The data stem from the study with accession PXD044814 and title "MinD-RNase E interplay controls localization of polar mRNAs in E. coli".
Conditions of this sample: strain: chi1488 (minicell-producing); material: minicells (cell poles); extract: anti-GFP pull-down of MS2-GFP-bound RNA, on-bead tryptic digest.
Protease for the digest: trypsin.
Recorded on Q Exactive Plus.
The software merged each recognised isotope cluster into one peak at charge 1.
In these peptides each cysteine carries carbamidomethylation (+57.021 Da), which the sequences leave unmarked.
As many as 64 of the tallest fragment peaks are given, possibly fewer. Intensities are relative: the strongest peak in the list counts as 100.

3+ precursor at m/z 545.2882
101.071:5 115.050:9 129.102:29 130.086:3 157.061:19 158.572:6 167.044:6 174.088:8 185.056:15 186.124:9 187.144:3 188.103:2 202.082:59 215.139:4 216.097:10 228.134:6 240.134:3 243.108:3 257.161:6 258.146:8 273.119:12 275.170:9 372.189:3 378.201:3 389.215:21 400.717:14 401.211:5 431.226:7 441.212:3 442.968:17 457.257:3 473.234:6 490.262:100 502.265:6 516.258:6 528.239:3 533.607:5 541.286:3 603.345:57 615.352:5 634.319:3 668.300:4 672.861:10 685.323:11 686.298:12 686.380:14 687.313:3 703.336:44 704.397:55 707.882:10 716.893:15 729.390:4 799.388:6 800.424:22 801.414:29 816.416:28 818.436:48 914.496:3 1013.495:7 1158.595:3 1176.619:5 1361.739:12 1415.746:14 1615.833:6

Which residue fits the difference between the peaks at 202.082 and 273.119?
The gap amounts to 71.037; the matching residue is alanine (A) at residue mass 71.037.

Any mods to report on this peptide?
No reportable modification.

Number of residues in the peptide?
Number of residues: 16.

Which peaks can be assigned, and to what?
275.170 = y2 +QK; 389.215 = y3 +N; 490.262 = y4 +T; 603.345 = y5 +L; 704.397 = y6 +T; 818.436 = y7 +N; 1176.619 = y11; 1361.739 = y13 +GK; 716.893 = y14^2 +A; 202.082 = b2 +SN; 273.119 = b3 +A; 703.336 = b8; 816.416 = b9 +L; 516.258 = b11^2 +NT; 129.102 = y1-H2O; 130.086 = y1-NH3; 257.161 = y2-H2O; 258.146 = y2-NH3; 372.189 = y3-NH3; 473.234 = y4-NH3; 686.380 = y6-H2O; 800.424 = y7-H2O; 801.414 = y7-NH3; 400.717 = y7-H2O^2; 401.211 = y7-NH3^2; 914.496 = y8-NH3; 457.257 = y8-H2O^2; 672.861 = y13-NH3^2; 1415.746 = y14-NH3; 707.882 = y14-H2O^2; 185.056 = b2-NH3; 441.212 = b5-NH3; 528.239 = b6-NH3; 685.323 = b8-H2O; 799.388 = b9-NH3; 1013.495 = b11-H2O; 174.088 = a2; 186.124 = internal GK; 187.144 = internal TL-CO; 188.103 = internal NT-CO; 215.139 = internal TL; 216.097 = internal NT; 228.134 = internal LN; 243.108 = internal NQ; 101.071 = imm Q

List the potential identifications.
* SNAGKSSALNTLTNQK: 99%

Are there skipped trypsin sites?
missed=1; after K5.